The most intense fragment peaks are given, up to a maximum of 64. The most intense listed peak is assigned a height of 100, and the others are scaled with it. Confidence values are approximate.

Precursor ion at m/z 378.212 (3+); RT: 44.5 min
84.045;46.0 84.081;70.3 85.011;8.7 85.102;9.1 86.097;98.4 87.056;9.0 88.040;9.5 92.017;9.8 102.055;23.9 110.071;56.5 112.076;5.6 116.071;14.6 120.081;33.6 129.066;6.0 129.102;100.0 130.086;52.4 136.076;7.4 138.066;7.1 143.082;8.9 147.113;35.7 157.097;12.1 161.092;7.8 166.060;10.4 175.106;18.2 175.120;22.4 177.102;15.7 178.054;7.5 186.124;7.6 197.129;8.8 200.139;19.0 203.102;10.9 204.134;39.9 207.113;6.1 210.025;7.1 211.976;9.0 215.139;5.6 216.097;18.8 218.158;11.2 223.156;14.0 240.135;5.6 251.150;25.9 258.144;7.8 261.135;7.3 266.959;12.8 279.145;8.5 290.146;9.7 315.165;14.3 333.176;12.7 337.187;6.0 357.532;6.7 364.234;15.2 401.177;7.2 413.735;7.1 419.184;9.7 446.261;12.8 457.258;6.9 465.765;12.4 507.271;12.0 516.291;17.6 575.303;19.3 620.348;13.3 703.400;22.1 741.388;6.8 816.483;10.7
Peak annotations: y_1 147.113 | y_2 204.134 | y_3 333.176 | y_4 446.261 | y_5 575.303 | y_6 703.400 | y_7 816.483 | y_8²⁺ 465.765 | y_9²⁺ 516.291 | b_2 203.102 | y_1-H2O 129.102 | y_1-NH3 130.086 | y_2-H2O 186.124 | y_3-H2O 315.165 | a_2 175.106 | immonium E-H2O 84.045 | immonium K-NH3 84.081 | immonium L/I 86.097 | immonium N 87.056 | immonium E 102.055
Match: TTNLKEIEGK (99%)
Elemental formula: C48H85N13O18
Theoretical neutral mass: 1131.6136 Da
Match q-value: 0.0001
Protein match: Isoform C of Protein hu-li tai shao (hts, Q02645-3)
Species: Drosophila melanogaster
Precursor neutral mass: 1131.614 Da
Stretches of unproven order: none

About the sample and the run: Organism(s): Drosophila melanogaster. Recorded for this sample: material: whole adult flies; extract: anti-GFP immunoprecipitate. enzyme=trypsin. Acquisition was done on Q Exactive.